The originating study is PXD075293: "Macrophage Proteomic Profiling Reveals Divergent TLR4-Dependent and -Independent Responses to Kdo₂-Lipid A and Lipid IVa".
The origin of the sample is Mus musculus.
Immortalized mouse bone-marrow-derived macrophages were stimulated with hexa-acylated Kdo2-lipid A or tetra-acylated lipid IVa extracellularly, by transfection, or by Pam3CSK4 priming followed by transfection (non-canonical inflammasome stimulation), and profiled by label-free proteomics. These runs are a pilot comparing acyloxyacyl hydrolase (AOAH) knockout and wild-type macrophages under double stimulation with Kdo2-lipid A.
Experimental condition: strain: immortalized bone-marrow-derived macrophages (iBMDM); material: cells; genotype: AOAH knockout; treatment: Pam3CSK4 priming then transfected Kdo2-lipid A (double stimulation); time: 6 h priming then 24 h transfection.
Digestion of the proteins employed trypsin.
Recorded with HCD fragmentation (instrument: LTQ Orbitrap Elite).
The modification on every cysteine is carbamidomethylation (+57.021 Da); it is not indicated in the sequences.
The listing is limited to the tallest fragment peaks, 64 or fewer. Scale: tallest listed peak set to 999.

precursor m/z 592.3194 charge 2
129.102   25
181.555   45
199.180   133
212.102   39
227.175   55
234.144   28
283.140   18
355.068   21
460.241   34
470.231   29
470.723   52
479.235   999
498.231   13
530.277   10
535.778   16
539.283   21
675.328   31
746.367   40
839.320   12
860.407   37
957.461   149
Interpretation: LIPNASQPESK
Confidence in the match: 0.99
Bonds covered: 7 of 10 | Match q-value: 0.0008 | Neutral mass: 1182.624 Da | Termini: one end was not made by the enzyme | Residues the ladder does not order: S6-Q7, P8-E9, S10-K11
Annotation:
mz,ion
129.102,y1-H2O
199.180,a2
212.102,internal PN
227.175,b2
234.144,y2
283.140,internal PNA
460.241,y4
470.231,y9-H2O++
470.723,y9-NH3++
479.235,y9++
498.231,internal PNASQ
535.778,y10++
675.328,y6
746.367,y7
860.407,y8
957.461,y9